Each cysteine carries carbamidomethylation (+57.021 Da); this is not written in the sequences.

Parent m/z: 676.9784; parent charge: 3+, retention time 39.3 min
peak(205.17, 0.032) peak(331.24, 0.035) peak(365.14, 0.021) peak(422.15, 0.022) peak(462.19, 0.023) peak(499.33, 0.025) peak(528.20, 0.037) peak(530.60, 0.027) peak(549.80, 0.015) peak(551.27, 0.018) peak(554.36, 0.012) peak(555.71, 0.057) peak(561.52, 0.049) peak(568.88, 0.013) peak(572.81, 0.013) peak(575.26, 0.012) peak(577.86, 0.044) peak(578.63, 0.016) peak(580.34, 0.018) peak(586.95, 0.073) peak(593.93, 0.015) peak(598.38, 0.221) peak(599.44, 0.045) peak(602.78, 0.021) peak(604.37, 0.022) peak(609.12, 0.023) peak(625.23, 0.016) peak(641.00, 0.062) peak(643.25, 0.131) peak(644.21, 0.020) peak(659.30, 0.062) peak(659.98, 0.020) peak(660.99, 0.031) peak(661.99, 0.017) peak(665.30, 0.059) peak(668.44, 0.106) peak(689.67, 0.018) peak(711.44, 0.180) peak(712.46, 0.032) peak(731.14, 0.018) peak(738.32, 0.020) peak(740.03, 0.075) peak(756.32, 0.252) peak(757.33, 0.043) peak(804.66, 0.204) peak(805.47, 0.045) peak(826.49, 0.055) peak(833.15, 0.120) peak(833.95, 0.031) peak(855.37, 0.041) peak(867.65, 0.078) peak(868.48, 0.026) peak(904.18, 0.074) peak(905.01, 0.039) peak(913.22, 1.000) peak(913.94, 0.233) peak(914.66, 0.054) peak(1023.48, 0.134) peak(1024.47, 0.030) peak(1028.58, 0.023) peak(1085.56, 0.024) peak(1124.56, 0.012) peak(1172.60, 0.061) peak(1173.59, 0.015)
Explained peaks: y1 = 205.17, y2 = 365.14, y3 = 422.15, b6 = 643.25, b11^2 = 604.37, b12^2 = 660.99, b14^2 = 740.03, b15^2 = 804.66, b16^2 = 833.15, b17^2 = 913.22, b6+i = 644.21
Proposed peptides:
1) LRGSQTQSHPDLGTEGCW (90%)
Molecular formula: C84H129N27O30S
Theoretical neutral mass: 2027.9119 Da
Backbone bonds with an ion: 7 of 17
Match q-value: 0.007
Observed mass: 2027.913 Da
Order not shown by the fragments: L1-T6, Q7-D11, G13-T14

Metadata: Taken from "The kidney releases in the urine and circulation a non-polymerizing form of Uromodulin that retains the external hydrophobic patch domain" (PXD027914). This one is from Homo sapiens. Proteins were subjected to digestion with chymotrypsin. Acquired with CID fragmentation. Fragments were measured at unit resolution, so match them within 0.5 m/z.